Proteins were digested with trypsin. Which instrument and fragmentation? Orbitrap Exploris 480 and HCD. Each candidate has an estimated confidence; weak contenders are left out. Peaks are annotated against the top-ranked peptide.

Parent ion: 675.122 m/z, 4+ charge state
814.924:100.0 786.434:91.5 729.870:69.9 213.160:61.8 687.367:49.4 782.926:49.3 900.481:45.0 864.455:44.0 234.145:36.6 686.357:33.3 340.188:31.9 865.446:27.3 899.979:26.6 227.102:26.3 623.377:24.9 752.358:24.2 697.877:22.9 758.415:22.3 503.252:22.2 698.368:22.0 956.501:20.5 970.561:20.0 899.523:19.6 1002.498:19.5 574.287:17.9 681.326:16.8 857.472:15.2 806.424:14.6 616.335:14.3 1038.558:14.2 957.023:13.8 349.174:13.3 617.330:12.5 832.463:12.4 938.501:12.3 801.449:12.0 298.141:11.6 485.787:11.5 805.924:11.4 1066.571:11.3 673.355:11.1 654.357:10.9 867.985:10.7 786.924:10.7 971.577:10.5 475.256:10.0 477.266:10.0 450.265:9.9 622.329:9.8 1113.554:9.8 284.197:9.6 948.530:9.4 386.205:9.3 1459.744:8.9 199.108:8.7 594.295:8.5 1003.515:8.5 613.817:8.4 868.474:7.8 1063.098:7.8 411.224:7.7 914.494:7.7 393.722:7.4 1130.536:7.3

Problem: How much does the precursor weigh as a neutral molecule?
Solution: Neutral mass: 2696.459 Da; formula: (m/z − 1.00728) × 4.

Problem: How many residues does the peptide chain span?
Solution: The peptide has 26 residues.

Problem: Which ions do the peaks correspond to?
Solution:
199.11	int. PE-28
213.16	b2
227.10	int. PE
234.15	y2
284.20	b3
298.14	int. APE
340.19	int. PEL
349.17	y3
411.22	int. APEL
477.27	y4
503.25	int. PELY
613.82	y11-17^2+
616.34	int. PELYI
622.33	y11^2+
623.38	b6
654.36	y13-64^2+
681.33	y6
686.36	y13^2+
687.37	int. PELYIA
697.88	y14-64^2+
729.87	y14^2+
752.36	y7
782.93	y16-64^2+
786.43	b7
801.45	y8-64
805.92	y16-18^2+
806.42	y16-18^2+ M+1
814.92	y16^2+
832.46	y17-64^2+
864.46	y17^2+
865.45	y8
899.52	b8
899.98	y18^2+
900.48	y18^2+ M+1
938.50	y9-64
970.56	b9
1002.50	y9
1066.57	y10-64

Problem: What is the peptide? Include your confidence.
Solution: IVAPELYIAVGISGAIQHLAGM[+15.9949]KDSK - 99%

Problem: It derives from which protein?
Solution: Electron transfer flavoprotein subunit alpha, mitochondrial (Etfa, Q99LC5), residues 269 to 294.

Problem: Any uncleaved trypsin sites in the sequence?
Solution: Total missed: 1 (after K23).